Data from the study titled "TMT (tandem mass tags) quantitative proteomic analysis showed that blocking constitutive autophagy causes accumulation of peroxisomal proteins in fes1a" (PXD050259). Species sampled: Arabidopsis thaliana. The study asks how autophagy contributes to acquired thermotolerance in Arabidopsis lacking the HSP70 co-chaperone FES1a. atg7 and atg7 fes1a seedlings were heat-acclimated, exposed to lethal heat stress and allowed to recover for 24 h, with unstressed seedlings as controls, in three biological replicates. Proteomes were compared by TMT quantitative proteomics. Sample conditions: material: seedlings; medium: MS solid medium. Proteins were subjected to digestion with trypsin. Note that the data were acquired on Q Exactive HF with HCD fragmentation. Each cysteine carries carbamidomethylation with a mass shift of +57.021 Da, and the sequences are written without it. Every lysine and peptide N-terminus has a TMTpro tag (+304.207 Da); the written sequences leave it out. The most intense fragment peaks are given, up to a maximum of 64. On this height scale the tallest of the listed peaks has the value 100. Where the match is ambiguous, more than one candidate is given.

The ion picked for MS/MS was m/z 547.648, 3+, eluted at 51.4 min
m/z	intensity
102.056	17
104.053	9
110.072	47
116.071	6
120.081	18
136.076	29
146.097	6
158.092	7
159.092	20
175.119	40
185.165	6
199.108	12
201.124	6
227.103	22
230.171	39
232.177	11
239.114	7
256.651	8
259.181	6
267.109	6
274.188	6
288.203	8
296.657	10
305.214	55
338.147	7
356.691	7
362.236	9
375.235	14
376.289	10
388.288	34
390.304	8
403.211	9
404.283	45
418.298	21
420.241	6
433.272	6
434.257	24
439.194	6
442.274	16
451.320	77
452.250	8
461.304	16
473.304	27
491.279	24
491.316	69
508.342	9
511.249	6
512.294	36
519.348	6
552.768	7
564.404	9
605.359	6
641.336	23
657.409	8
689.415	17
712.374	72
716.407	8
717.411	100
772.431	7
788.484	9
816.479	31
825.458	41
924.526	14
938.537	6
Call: VSPEVIAEHTVR
How sure: 99%
Mods: only the fixed ones
Elemental formula: C66[13C]7H122N18[15N]2O22
Calculated mass: 1639.9218 Da
Explained intensity: 60%
Cleavages seen: 10 of 11
Residues the ladder does not order: P3-E4
Labelled peaks:
- y1, 175.12
- y2, 274.19
- y3, 375.24
- y4, 512.29
- y4++, 256.65
- y5, 641.34
- y6, 712.37
- y6++, 356.69
- y7, 825.46
- y8, 924.53
- b1, 404.28
- b2, 491.32
- b4, 717.41
- b5, 816.48
- y1-NH3, 158.09
- b2-H2O, 473.30
- a1, 376.29
- a4, 689.42
- a5, 788.48
- internal PE-CO, 199.11
- internal TV, 201.12
- internal PE, 227.10
- internal HT, 239.11
- internal EH, 267.11
- internal AEH, 338.15
- internal AEHT, 439.19
- immonium E, 102.06
- immonium H, 110.07
- tag ion, 305.21